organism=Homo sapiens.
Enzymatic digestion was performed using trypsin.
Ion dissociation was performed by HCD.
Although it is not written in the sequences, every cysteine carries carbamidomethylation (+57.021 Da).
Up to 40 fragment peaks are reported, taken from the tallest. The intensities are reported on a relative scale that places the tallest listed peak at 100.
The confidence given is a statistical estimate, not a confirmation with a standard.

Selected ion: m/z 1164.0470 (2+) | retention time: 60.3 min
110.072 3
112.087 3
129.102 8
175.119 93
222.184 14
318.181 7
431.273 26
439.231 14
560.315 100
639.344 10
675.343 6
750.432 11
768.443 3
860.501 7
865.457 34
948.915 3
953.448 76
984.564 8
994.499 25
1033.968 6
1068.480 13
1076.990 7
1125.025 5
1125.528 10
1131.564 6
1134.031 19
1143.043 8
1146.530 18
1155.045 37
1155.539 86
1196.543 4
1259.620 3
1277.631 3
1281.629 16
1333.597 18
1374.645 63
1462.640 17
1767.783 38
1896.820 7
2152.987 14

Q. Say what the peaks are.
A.
175.119 → y1 +R
560.315 → y4 +EQK
675.343 → y5 +D
953.448 → y7 +FM
1068.480 → y8 +D
1196.543 → y9 +Q
1333.597 → y10 +H
1462.640 → y11 +E
1033.968 → y16 2+
318.181 → b3 +FLG
750.432 → b6 +LYR
865.457 → b7 +D
994.499 → b8 +E
1131.564 → b9 +H
1259.620 → b10 +Q
1374.645 → b11 +D
1767.783 → b14 +FMD
1896.820 → b15 +E
948.915 → b15 2+
2152.987 → b17 +QK
1076.990 → b17 2+
1155.045 → p-H2O 2+
1155.539 → p-NH3 2+
110.072 → immonium H
112.087 → immonium R-NH3

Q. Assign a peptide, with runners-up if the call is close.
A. FLGLYRDEHQDFMDEQKR (confidence 99%)

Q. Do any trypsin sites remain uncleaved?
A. 2, namely after R6 and K17.